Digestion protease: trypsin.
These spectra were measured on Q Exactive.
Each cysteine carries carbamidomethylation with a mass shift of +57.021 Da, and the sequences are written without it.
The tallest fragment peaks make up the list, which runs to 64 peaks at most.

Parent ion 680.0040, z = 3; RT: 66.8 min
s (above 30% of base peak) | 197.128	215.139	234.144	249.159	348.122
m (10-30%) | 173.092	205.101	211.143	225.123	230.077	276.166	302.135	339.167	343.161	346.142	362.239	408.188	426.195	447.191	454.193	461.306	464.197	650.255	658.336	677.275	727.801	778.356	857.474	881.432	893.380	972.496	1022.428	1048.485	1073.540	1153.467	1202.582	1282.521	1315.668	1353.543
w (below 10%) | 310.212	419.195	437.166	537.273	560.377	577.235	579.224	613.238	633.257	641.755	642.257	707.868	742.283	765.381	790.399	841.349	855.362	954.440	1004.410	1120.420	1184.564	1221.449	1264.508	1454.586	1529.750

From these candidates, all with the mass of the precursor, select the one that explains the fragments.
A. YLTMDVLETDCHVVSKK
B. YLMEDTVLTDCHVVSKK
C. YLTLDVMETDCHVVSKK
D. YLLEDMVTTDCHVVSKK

Answer A: YLTMDVLETDCHVVSKK.

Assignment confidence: 0.98
What each peak is:
a2	249.159
internal MDV	346.142
internal TMD	348.122
y3	362.239
internal TMDV	447.191
y4	461.306
y9(2+)	537.273
y5	560.377
y11(2+)	658.336
y12(2+)	707.868
y13(2+)	765.381
y7	857.474
y15(2+)	881.432
y8	972.496
b9-H2O	1048.485
y9	1073.540
y10-H2O	1184.564
y10	1202.582
y11	1315.668
y13	1529.750